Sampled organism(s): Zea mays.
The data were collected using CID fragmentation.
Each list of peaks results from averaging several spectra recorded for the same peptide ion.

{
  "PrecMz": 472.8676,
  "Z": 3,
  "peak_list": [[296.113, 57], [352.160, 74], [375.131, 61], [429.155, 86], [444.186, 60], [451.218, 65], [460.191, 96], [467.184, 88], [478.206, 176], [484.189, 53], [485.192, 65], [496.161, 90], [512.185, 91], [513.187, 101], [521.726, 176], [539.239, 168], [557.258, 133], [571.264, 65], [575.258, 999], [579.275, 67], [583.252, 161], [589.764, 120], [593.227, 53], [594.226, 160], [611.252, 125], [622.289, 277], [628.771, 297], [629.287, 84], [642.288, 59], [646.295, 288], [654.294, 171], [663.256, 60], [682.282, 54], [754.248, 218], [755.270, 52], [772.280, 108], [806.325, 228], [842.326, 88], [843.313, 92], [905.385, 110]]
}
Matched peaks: 478.206 = y4, 575.258 = y5, 646.295 = y6, 806.325 = y7, 905.385 = y8, 521.726 = y9²⁺, 571.264 = y10²⁺, 628.771 = y11²⁺, 375.131 = b3, 512.185 = b4, 611.252 = b5, 842.326 = b7, 460.191 = y4-H2O, 557.258 = y5-H2O, 444.186 = y8-H2O²⁺, 484.189 = a4, 583.252 = a5, 467.184 = p-NH3³⁺, 352.160 = internal DVH, 429.155 = internal PESD, 451.218 = internal DVHV
Hits: {"C(cam)DVHVC(cam)APESDK": "99%"}
Modified residues: carbamidomethylation on C1 and carbamidomethylation on C6; Formula: C56H89N17O22S2; Cleavages seen: 8 of 11